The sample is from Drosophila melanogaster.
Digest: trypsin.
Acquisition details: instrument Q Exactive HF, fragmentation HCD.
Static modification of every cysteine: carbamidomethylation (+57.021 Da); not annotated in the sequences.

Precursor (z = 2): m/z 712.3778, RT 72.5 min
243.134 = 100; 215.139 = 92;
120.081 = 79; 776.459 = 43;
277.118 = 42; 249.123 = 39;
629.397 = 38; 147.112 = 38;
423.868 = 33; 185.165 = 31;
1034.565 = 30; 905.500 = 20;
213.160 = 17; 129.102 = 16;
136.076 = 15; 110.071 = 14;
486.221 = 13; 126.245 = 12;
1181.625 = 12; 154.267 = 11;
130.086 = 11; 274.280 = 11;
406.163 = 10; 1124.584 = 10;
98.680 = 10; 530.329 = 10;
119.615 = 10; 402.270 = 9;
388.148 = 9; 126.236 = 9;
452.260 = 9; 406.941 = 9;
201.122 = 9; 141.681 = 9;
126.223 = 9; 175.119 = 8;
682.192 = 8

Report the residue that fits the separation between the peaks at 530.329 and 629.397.
The step is 99.068; valine (V) has residue mass 99.068 and matches it.

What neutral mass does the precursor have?
Result 1422.741 Da; calc: (m/z − 1.00728) × 2.

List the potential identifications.
LEFEEFVQLAAK, 0.99

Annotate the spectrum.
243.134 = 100 b2; 215.139 = 92 a2;
120.081 = 79 imm F; 776.459 = 43 y7;
277.118 = 42 internal-EF; 249.123 = 39 internal-EF-28;
629.397 = 38 y6; 147.112 = 38 y1;
423.868 = 33 ?; 185.165 = 31 ?;
1034.565 = 30 y9; 905.500 = 20 y8;
213.160 = 17 ?; 129.102 = 16 y1-18;
136.076 = 15 ?; 110.071 = 14 ?;
486.221 = 13 ?; 126.245 = 12 ?;
1181.625 = 12 y10; 154.267 = 11 ?;
130.086 = 11 y1-17; 274.280 = 11 ?;
406.163 = 10 internal-EFE; 1124.584 = 10 ?;
98.680 = 10 ?; 530.329 = 10 y5;
119.615 = 10 ?; 402.270 = 9 y4;
388.148 = 9 internal-EFE-18; 126.236 = 9 ?;
452.260 = 9 ?; 406.941 = 9 ?;
201.122 = 9 y2-17; 141.681 = 9 ?;
126.223 = 9 ?; 175.119 = 8 ?;
682.192 = 8 ?